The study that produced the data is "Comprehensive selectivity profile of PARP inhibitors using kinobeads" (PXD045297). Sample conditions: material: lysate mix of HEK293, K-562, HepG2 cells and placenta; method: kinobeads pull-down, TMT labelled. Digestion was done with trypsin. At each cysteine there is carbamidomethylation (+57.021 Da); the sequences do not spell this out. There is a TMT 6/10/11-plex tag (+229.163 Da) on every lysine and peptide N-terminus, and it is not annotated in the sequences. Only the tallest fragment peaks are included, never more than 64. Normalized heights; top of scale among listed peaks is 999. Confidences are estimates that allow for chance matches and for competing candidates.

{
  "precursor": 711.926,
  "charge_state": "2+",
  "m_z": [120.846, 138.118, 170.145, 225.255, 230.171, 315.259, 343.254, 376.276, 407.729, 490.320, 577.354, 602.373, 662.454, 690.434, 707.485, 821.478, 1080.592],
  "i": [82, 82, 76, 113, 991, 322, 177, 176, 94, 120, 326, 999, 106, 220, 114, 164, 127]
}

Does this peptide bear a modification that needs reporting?
Negative.

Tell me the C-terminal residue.
K, that is, lysine.

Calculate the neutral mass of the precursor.
(m/z − 1.00728) × 2 = 1421.837 Da.

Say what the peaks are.
602.37 = y(3)+, 230.17 = intact tag, 577.35 = b(3)+, 315.26 = a(1)+, 690.43 = b(4)+, 343.25 = b(1)+, 376.28 = y(1)+, 821.48 = b(5)+, 1080.59 = y(7)+, 490.32 = b(2)+

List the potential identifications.
IFSLMPEK - 0.99